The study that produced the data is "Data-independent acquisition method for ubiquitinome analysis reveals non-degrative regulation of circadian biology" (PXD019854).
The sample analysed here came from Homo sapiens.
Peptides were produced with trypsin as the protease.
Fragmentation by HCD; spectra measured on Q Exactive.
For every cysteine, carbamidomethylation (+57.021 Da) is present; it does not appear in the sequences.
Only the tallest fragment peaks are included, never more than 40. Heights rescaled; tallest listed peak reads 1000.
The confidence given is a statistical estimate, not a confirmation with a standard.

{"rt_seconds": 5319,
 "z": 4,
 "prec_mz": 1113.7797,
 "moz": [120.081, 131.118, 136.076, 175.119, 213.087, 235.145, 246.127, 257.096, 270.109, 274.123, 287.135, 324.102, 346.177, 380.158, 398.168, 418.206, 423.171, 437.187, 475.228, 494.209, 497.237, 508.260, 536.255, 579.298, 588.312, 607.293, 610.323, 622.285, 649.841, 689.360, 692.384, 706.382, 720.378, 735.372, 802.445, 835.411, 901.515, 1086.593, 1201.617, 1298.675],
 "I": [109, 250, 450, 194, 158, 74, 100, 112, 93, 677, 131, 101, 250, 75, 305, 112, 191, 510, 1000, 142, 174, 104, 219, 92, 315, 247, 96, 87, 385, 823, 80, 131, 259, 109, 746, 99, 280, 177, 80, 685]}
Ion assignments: 120.08 [imm F]; 136.08 [imm Y]; 175.12 [y(1)]; 213.09 [PD internal]; 246.13 [a(2)]; 270.11 [PDG internal]; 274.12 [b(2)]; 287.14 [y(2)-NH3]; 324.10 [CY internal]; 398.17 [PDGQ internal]; 418.21 [y(3)]; 423.17 [CYV internal]; 437.19 [b(3)]; 475.23 [y(4)]; 494.21 [CYVA internal]; 497.24 [PDGQV internal]; 508.26 [a(4)]; 536.26 [b(4)]; 579.30 [a(5)]; 588.31 [y(5)]; 607.29 [b(5)]; 610.32 [PDGQVI internal]; 622.29 [EK[+114.0429]SY internal]; 649.84 [y(12)++]; 689.36 [y(6)]; 692.38 [a(6)]; 706.38 [y(13)++]; 720.38 [b(6)]; 802.45 [y(7)]; 835.41 [b(7)]; 901.52 [y(8)]; 1086.59 [y(10)]; 1201.62 [y(11)]; 1298.68 [y(12)]
Shortlist:
1) LCYVALDFEQEM[+15.9949]ATAASSSSLEK[+114.0429]SYELPDGQVITIGNER (strong, 90%)
Monoisotopic mass: 4451.0785 Da
Precursor mass error: +2.5 ppm
Intensity explained: 91%
Bond coverage: 17 of 38
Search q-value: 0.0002
Observed mass: 4451.090 Da
Residues the ladder does not order: L1-C2, F8-E26, G30-Q31, N37-E38